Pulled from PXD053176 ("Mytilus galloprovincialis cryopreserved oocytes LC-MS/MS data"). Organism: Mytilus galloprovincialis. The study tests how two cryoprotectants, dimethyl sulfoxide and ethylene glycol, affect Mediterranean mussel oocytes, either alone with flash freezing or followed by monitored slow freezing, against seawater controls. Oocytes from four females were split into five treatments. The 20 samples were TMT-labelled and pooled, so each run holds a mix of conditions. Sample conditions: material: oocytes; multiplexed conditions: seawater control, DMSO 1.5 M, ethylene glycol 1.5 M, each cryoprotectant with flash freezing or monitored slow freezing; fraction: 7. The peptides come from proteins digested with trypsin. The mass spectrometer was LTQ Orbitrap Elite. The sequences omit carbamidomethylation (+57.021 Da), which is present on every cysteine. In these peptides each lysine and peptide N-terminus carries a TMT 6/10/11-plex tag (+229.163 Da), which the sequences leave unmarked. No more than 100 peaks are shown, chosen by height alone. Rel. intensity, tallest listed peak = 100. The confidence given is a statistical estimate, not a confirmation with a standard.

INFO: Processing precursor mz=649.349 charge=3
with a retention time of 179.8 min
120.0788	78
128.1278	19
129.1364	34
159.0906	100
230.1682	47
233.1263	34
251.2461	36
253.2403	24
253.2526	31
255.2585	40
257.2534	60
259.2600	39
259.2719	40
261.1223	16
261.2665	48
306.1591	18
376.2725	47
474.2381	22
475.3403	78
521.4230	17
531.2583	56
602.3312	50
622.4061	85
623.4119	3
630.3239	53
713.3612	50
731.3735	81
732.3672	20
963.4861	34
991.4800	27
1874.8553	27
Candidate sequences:
1. EDGVTPYFWFVK 0.99
PTMs: only the fixed ones
Chemical formula: C90[13C]8H138N16[15N]2O23
Theoretical neutral mass: 1945.0391 Da
Bond coverage: 8 of 11
Source protein: Translationally-controlled tumor protein homolog (TCTP, G9G141)
Species: Mytilus galloprovincialis
Neutral mass: 1945.025 Da
Order taken from the database: E1-D2, P6-Y7, F8-W9
Annotated peaks: y1 376.2725, y2 475.3403, y3 622.4061, b2 474.2381, b3 531.2583, b4 630.3239, b5 731.3735, b7 991.4800, b5-H2O 713.3612, a4 602.3312, a7 963.4861, int(PY-CO) 233.1263, int(PY) 261.1223, Imm-F 120.0788, Imm-W 159.0906, whole tag 230.1682, reporter 128.1278, reporter 129.1364, y3 13C 623.4119